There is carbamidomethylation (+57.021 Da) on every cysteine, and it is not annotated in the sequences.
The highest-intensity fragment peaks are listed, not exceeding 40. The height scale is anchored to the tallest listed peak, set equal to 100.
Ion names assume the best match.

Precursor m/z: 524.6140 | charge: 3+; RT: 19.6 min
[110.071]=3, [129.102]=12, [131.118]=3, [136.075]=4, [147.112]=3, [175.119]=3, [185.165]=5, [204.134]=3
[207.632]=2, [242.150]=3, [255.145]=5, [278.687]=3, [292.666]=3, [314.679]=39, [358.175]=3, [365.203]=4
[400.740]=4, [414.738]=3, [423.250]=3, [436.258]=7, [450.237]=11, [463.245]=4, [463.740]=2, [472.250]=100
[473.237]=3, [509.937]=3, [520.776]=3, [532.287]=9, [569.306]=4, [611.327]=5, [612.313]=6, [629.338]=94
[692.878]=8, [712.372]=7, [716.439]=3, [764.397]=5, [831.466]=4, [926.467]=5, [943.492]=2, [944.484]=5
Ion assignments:
472.250: b8^2
629.338: y5
314.679: b5^2
532.287: y4
712.372: b6-NH3
612.313: y5-NH3
255.145: y2-NH3
926.467: b8-NH3
611.327: b5-NH3
944.484: y8
365.203: b6^2
463.245: b8-H2O^2
136.075: Y immonium
569.306: b10^2
175.119: y1
358.175: int PPY
520.776: b9^2
414.738: b7^2
943.492: b8
207.632: b3^2
463.740: b8-NH3^2
Rank 1: TRRVDTVDPPYPR
P(correct): 99%
Bonds covered: 8 of 12; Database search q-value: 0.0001; Protein: Vitronectin (VTN, P04004); Residues: 451-463; Taxon: Homo sapiens

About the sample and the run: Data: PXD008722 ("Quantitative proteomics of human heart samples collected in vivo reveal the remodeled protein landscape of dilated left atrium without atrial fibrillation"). Source species: Homo sapiens. Experimental condition: material: right atrium biopsy; clinical group: mitral valve regurgitation; fraction: 3. The digesting enzyme was trypsin. Peptides were fragmented with HCD and the spectra were recorded on Q Exactive.